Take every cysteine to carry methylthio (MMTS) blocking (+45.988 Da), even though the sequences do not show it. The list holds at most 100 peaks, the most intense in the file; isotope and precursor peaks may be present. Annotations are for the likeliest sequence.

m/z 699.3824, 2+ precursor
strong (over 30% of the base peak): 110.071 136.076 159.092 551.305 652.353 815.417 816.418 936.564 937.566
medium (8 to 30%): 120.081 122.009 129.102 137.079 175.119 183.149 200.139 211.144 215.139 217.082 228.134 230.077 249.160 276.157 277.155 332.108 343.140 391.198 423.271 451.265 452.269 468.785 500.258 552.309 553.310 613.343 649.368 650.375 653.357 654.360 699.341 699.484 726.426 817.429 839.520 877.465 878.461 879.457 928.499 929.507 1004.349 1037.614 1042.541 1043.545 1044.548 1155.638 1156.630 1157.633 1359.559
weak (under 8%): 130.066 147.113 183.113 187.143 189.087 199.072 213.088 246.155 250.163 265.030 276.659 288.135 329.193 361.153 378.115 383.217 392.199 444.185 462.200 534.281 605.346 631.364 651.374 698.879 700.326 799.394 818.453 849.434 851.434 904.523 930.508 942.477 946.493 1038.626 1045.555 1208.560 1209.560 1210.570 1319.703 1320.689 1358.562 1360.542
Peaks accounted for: 175.12 = y1; 329.19 = y3; 500.26 = y5; 613.34 = y6; 726.43 = y7; 839.52 = y8; 936.56 = y9; 468.79 = y9(2+); 1037.61 = y10; 361.15 = b3; 462.20 = b4; 343.14 = b3-H2O; 444.19 = b4-H2O; 159.09 = W immonium; 937.57 = y9 13C; 1038.63 = y10 13C
Possible identities:
* SSWTPLLLGNPGR	very strong
Mods: none | Calculated monoisotopic mass: 1396.7463 Da | Precursor mass error: +2.8 ppm | Matched intensity: 23% | Bond coverage: 8 of 12 | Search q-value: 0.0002

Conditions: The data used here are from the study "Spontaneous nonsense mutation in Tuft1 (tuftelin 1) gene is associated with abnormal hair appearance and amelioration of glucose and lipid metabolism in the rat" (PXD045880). In terms of species, the sample is from Rattus norvegicus. Sample conditions: strain: BXH6 recombinant inbred; material: liver; genotype: wild type. Protein digestion was performed with trypsin. For these measurements the instrument was Orbitrap Exploris 480 and fragmentation was done by HCD.